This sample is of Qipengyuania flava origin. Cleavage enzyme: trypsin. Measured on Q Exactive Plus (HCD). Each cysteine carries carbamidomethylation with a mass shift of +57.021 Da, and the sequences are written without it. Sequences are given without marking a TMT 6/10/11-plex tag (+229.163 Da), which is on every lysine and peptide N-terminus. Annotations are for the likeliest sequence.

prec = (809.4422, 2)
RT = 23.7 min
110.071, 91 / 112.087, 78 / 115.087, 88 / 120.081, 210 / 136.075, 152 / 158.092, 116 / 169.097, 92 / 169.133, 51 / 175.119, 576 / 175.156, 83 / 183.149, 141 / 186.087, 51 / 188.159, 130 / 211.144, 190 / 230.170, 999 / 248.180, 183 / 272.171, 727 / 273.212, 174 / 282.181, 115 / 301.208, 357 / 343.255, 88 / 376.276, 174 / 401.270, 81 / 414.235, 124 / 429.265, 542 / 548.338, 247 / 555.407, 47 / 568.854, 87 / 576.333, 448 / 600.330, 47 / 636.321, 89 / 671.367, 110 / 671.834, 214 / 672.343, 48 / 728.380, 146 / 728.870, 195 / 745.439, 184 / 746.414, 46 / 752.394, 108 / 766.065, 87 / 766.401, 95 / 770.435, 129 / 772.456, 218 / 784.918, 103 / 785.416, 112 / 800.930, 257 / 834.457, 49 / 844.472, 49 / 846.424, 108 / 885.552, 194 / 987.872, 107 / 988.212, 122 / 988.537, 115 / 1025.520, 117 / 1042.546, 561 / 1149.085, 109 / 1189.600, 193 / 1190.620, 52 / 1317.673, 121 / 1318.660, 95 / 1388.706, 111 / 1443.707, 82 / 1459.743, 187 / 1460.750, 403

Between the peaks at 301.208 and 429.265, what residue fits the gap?
The residue matching the gap of 128.057 is glutamine (Q), residue mass 128.059.

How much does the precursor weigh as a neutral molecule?
1616.870 Da, the result of (m/z minus 1.00728) times 2.

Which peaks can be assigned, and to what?
y1 +R (175.12), y7 (846.42), y9 +PV (1042.55), y11 +QF (1317.67), b1 +A (301.21), b2 +Q (429.27), b3 +F (576.33), b5 +PV (772.46), y1-NH3 (158.09), y9-NH3 (1025.52), a1 (273.21), a2 (401.27), a3 (548.34), precursor-NH3++ (800.93), imm(R-NH3) (112.09), imm(F) (120.08), whole tag (230.17)

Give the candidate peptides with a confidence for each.
AQFPVLLCNGNR (confidence 99%)

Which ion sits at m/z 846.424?
The annotation at m/z 846.424 is y7, which stands for the last 7 residues (LLCNGNR), charge 1+.